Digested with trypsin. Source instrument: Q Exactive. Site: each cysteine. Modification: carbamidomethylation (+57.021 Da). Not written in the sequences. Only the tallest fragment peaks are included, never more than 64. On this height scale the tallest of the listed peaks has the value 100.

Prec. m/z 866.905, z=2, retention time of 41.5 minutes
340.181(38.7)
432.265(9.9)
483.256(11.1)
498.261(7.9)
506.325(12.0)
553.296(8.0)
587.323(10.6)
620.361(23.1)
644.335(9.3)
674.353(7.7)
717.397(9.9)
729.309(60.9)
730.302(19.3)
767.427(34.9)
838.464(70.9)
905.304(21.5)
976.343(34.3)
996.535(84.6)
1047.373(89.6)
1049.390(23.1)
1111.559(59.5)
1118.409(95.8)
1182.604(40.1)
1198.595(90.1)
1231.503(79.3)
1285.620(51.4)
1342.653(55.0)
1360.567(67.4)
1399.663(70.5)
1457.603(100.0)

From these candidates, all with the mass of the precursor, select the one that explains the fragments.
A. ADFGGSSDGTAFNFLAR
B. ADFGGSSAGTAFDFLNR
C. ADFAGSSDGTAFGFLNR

Chosen: A (ADFGGSSDGTAFNFLAR).

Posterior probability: 0.99
Peak labels:
ion	m/z
y5	620.361
y6	767.427
y7	838.464
y9	996.535
y10	1111.559
y11	1198.595
y12	1285.620
y13	1342.653
y14	1399.663